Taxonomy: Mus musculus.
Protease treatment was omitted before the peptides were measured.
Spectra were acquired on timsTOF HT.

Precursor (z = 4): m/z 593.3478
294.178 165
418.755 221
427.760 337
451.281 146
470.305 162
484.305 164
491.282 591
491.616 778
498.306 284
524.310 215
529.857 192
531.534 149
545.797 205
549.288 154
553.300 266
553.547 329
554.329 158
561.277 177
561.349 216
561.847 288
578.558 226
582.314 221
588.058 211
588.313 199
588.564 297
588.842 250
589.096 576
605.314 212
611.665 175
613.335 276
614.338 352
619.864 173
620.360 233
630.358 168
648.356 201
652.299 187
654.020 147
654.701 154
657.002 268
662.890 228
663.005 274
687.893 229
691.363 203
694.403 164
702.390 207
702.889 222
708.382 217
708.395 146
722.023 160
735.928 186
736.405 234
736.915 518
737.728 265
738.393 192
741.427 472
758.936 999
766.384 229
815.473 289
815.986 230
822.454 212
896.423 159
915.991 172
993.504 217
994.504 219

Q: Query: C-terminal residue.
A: Residue: lysine (K).

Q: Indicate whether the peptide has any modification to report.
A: Negative.

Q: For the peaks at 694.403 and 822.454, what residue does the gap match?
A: Gap of 128.051 observed, consistent with residue mass 128.059 for glutamine (Q).

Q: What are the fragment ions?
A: 294.178 [y2]; 418.755 [b7-H2O++]; 427.760 [b7++]; 484.305 [b8++]; 491.282 [y4-NH3]; 498.306 [b4]; 524.310 [y8++]; 588.842 [precursor-H2O++++]; 589.096 [precursor-NH3++++]; 613.335 [b5]; 694.403 [y5]; 702.390 [y11++]; 702.889 [y11++ isotope]; 741.427 [b6]; 758.936 [y12++]; 815.473 [y13++]; 822.454 [y6]

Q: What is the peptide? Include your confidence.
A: {"ERVLDKILIENPKQWLTFK": 0.99}

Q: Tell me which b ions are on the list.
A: b4, b5, b6, b7 and b8.

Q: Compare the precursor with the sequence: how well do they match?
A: Calc. m/z 593.3441, error +6.3 ppm.

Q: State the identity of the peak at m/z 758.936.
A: Peak m/z 758.936 -> y12++: the last 12 residues (LIENPKQWLTFK), charge 2+.

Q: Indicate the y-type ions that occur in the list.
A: y2, y5, y6, y8, y11, y12 and y13.